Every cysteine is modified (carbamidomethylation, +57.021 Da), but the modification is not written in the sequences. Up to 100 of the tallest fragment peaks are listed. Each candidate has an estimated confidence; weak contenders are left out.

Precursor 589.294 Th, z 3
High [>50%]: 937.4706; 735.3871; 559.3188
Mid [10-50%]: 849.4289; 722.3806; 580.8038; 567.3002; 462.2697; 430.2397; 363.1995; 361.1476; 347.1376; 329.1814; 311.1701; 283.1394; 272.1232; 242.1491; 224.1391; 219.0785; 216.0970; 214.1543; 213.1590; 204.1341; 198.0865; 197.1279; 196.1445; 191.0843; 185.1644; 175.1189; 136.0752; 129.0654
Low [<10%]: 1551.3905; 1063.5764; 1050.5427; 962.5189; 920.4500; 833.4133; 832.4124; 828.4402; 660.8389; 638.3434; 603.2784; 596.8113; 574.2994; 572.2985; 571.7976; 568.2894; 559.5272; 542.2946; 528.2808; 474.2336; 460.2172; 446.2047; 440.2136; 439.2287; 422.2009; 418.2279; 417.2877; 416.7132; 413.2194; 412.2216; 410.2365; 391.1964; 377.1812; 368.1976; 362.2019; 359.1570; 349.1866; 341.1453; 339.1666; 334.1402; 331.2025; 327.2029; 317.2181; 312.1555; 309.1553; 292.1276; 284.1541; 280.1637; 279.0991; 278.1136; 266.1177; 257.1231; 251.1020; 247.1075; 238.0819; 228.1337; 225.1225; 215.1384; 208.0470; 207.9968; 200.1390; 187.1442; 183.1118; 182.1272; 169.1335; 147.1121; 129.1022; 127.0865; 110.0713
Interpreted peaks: 175.1189 = y1; 430.2397 = y4; 567.3002 = y5; 284.1541 = y5(2+); 638.3434 = y6; 735.3871 = y7; 368.1976 = y7(2+); 849.4289 = y8; 962.5189 = y9; 1063.5764 = y10; 596.8113 = y11(2+); 660.8389 = y13(2+); 219.0785 = b2; 347.1376 = b3; 446.2047 = b4; 413.2194 = y4-NH3; 832.4124 = y8-NH3; 416.7132 = y8-NH3(2+); 283.1394 = b3-CH4SO; 439.2287 = b5-CH4SO; 191.0843 = a2; 228.1337 = internal-VGA; 311.1701 = internal-TLN-H2O; 329.1814 = internal-TLN; 359.1570 = internal-GAET; 110.0713 = immonium H
Candidate: M[Oxidation]AQVGAETLNPAHPSAR 99%
Modifications: oxidation on M1 | Chemical formula: C73H120N24O25S | Explained intensity: 27% | Cleavages seen: 12 of 16 | Measured neutral mass: 1764.860 Da | Residues the ladder does not order: M1-A2, G5-A6, P14-A16

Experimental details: Digestion enzyme: trypsin. Spectra were recorded on Q Exactive using HCD fragmentation.